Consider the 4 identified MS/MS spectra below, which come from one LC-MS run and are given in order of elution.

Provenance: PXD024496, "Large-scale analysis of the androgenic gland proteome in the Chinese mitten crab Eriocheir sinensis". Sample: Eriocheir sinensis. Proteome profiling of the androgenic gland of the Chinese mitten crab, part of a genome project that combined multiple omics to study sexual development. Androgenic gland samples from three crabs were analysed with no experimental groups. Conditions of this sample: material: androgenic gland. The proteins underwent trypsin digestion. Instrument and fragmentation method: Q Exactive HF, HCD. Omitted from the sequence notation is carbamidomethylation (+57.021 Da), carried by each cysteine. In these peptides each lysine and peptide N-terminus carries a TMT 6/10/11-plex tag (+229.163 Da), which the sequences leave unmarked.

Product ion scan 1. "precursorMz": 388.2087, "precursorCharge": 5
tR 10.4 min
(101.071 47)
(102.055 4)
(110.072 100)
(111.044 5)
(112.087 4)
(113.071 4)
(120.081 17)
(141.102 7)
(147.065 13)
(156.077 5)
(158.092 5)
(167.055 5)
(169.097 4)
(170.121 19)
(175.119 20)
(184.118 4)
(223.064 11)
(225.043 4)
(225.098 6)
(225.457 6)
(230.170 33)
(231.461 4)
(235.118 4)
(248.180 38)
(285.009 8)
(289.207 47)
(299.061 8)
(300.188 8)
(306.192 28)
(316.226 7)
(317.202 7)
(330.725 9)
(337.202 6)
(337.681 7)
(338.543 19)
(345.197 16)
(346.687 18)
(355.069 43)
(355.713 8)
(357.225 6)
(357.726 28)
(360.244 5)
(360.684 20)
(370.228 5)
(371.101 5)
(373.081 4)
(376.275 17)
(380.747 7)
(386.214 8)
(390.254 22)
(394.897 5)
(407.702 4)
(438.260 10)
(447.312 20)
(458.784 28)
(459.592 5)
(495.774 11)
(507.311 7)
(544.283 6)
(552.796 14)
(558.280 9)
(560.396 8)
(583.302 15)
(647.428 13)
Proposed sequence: HTDHINDDEKVR 95%
Calculated mass: 1936.0168 Da
Explained peaks: imm. E 102.055, imm. H 110.072, imm. R-NH3 112.087, y1-NH3 158.092, y1 175.119, b1^2+ 184.118, whole tag 230.170, y3^2+ 316.226, b4^2+ 360.684, y4^2+ 380.747, y5^2+ 438.260, y6^2+ 495.774, y7-NH3^2+ 544.283, y7^2+ 552.796, b3 583.302

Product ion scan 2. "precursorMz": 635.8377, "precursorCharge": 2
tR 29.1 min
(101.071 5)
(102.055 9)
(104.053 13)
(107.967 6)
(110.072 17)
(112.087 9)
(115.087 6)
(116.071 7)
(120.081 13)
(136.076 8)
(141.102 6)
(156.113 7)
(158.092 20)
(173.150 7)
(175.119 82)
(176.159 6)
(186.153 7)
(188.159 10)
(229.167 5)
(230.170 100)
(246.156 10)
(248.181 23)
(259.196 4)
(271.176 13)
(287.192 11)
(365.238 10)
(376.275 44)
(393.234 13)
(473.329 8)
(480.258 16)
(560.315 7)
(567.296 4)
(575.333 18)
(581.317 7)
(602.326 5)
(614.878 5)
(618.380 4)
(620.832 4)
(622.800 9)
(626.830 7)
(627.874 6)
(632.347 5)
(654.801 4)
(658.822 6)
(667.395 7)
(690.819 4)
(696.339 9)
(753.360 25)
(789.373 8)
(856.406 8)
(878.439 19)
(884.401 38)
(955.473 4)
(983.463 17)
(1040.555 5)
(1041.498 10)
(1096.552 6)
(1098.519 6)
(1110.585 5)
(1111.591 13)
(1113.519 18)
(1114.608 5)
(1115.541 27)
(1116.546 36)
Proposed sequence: YSSEGMVIR 95%
Calculated mass: 1269.6590 Da
Explained peaks: imm. E 102.055, imm. M 104.053, imm. R-NH3 112.087, imm. Y 136.076, y1-NH3 158.092, y1 175.119, whole tag 230.170, y2-NH3 271.176, a1 365.238, b1 393.234, b3 567.296, y5 575.333, p-H2O^2+ 626.830, b4 696.339, b5 753.360, a6 856.406, y8 878.439, b6 884.401, a7 955.473, b7 983.463, b8 1096.552

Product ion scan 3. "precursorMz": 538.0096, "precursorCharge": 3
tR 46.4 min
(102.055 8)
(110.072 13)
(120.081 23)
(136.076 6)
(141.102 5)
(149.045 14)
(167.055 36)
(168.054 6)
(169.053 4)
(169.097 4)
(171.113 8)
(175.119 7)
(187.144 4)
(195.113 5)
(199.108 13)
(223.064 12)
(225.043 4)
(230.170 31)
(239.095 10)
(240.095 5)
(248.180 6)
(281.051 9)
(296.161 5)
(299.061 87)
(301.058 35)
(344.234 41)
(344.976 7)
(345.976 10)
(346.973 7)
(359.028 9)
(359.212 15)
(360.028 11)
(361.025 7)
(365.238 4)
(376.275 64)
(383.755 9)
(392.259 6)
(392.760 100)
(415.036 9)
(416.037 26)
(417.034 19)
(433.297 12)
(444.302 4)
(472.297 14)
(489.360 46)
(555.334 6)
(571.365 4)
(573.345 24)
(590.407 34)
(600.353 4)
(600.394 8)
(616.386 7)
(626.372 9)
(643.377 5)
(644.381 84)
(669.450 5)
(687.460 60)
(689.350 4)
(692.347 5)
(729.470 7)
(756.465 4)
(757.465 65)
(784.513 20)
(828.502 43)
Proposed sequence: EITALAPPTIK 99%
Calculated mass: 1611.0013 Da
Explained peaks: imm. E 102.055, internal AP-CO 141.102, internal AP 169.097, internal PT-CO 171.113, internal PP 195.113, internal PT 199.108, whole tag 230.170, internal PPT 296.161, y4^2+ 344.234, b1 359.212, y1 376.275, y5-H2O^2+ 383.755, y5^2+ 392.760, a2 444.302, b2 472.297, y2 489.360, b3-H2O 555.334, b3 573.345, y3 590.407, a4 616.386, b4-H2O 626.372, b4 644.381, y4-H2O 669.450, y4 687.460, a5 729.470, b5 757.465, y5 784.513, b6 828.502

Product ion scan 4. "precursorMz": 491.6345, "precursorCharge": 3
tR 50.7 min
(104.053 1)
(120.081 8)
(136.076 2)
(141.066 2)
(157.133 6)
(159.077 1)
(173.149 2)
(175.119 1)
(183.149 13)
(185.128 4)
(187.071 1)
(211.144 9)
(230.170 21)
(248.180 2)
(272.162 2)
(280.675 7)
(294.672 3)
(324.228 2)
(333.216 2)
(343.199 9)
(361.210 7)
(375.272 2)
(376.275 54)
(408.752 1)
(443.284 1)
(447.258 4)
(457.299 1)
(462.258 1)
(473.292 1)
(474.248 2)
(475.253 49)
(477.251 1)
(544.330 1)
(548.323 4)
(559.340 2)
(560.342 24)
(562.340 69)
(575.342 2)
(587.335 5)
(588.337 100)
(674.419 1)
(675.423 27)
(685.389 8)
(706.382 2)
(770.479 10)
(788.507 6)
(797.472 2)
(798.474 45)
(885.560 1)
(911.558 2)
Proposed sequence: MNIPLLADK 99%
Calculated mass: 1471.8838 Da
Explained peaks: imm. M 104.053, internal LA-CO 157.133, internal AD-CO 159.077, internal IP-CO 183.149, internal LA 185.128, internal AD 187.071, internal IP 211.144, whole tag 230.170, internal IPL 324.228, a1 333.216, b1 361.210, y1 376.275, y6^2+ 443.284, a2 447.258, y2-H2O 473.292, b2 475.253, y3-H2O 544.330, a3 560.342, y3 562.340, b3 588.337, y4 675.423, b4 685.389, a5 770.479, y5 788.507, b5 798.474, y6 885.560, b6 911.558